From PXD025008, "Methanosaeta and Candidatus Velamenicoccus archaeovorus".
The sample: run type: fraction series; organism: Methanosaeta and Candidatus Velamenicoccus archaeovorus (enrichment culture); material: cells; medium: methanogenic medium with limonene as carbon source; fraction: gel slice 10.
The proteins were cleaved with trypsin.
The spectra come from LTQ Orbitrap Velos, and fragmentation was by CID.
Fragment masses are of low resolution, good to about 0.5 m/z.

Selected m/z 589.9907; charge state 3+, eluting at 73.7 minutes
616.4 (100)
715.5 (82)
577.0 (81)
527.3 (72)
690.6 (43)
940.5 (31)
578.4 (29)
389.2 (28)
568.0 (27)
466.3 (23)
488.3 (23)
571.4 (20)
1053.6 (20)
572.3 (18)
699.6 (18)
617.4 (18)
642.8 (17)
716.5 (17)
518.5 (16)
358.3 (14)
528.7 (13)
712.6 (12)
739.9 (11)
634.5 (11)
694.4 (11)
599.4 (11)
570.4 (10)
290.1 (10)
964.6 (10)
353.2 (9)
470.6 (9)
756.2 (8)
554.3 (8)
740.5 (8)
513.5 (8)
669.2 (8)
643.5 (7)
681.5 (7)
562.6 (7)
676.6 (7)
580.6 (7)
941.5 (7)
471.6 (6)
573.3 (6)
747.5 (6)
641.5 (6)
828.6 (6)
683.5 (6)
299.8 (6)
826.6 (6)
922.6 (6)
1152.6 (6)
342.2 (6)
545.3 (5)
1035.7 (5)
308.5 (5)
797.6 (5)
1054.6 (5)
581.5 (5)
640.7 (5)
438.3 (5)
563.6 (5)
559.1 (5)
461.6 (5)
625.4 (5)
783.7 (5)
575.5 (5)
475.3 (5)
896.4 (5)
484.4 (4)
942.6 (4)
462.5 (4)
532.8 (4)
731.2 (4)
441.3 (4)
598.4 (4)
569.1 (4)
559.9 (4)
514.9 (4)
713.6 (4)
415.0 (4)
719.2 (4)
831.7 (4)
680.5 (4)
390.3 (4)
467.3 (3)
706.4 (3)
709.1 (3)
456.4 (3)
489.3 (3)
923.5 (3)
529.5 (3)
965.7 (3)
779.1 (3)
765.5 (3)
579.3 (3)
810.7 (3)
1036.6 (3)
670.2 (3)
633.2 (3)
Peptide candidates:
#1 EQIIDINNLVQVVDR	very strong, 99%
Molecular formula: C76H130N22O26
Calculated monoisotopic mass: 1766.9527 Da
Share of listed intensity explained: 66%
Precursor neutral mass: 1766.950 Da
Stretches of unproven order: E1-Q2, D14-R15
Marked peaks:
| m/z | ion |
|---|---|
| 290.1 | y2 |
| 353.2 | b3-H2O |
| 358.3 | y6^2+ |
| 389.2 | y3 |
| 390.3 | y3 13C |
| 466.3 | b4-H2O |
| 470.6 | b8^2+ |
| 488.3 | y4 |
| 489.3 | y4 13C |
| 518.5 | b9-H2O^2+ |
| 527.3 | b9^2+ |
| 528.7 | y9^2+ |
| 568.0 | b10-H2O^2+ |
| 577.0 | b10^2+ |
| 599.4 | b5 |
| 616.4 | y5 |
| 617.4 | y5 13C |
| 642.8 | y11^2+ |
| 690.6 | b12^2+ |
| 694.4 | b6-H2O |
| 699.6 | y12^2+ |
| 712.6 | b6 |
| 713.6 | b6 13C |
| 715.5 | y6 |
| 716.5 | y6 13C |
| 739.9 | b13^2+ |
| 756.2 | y13^2+ |
| 828.6 | y7 |
| 940.5 | b8 |
| 941.5 | b8 13C |
| 1053.6 | b9 |
| 1054.6 | b9 13C |
| 1152.6 | b10 |